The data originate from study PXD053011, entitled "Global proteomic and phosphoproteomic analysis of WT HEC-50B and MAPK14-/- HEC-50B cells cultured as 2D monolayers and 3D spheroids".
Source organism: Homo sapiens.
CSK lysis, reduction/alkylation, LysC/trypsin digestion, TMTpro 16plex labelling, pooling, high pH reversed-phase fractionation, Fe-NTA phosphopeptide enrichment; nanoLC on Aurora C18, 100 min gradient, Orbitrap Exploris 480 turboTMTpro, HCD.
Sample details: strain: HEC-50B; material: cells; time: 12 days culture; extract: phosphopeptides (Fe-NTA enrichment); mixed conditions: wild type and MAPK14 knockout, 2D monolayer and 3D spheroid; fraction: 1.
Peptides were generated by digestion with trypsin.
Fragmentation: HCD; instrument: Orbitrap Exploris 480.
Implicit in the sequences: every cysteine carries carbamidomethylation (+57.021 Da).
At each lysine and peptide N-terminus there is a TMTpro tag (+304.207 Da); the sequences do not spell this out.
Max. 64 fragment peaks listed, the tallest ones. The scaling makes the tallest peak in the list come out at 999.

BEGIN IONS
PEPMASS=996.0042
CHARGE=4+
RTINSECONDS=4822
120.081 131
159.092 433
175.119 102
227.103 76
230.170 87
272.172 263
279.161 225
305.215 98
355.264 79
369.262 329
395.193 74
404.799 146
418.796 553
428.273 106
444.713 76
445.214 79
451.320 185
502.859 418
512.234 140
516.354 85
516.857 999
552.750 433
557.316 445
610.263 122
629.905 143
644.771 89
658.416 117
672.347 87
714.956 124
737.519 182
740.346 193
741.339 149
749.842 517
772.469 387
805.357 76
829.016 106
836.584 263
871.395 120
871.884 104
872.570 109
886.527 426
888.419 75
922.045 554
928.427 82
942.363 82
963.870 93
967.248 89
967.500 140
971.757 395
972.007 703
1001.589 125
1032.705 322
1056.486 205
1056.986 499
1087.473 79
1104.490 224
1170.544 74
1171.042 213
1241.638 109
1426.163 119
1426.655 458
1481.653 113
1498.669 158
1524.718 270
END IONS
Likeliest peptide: KVPVPEGLDLDAWINEPLS(+79.97)DSESEDERPR (prob. 99%)
Modifications: phosphorylation on S19 | Formula: C158[13C]14H273N40[15N]4O61P | Precursor mass error: +4.4 ppm | Explained intensity: 66% | Cleavages seen: 18 of 28 | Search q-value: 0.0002 | Species: Homo sapiens
Assigned peaks:
* 159.092 = immonium W
* 175.119 = y1
* 227.103 = int PE
* 272.172 = y2
* 279.161 = y4 2+
* 305.215 = cleaved tag
* 369.262 = b1 2+
* 418.796 = b2 2+
* 428.273 = y3
* 444.713 = y7 2+
* 445.214 = y7 2+ iso1
* 512.234 = int PEGLD
* 516.857 = b4 2+
* 552.750 = y9 2+
* 557.316 = y4
* 610.263 = y10 2+
* 629.905 = b6 2+
* 644.771 = y11-H3PO4 2+
* 658.416 = b7 2+
* 672.347 = y5
* 714.956 = b8 2+
* 737.519 = b1
* 749.842 = y13-H3PO4 2+
* 772.469 = b9 2+
* 829.016 = b10 2+
* 836.584 = b2
* 871.395 = y7-NH3
* 886.527 = b11 2+
* 888.419 = y7
* 922.045 = b12 2+
* 1032.705 = b4
* 1056.486 = y18-H3PO4 2+
* 1056.986 = y18-H3PO4 2+ iso1
* 1087.473 = y9-NH3
* 1104.490 = y9
* 1170.544 = y20-H3PO4 2+
* 1426.163 = y25-H3PO4 2+
* 1498.669 = y13-H3PO4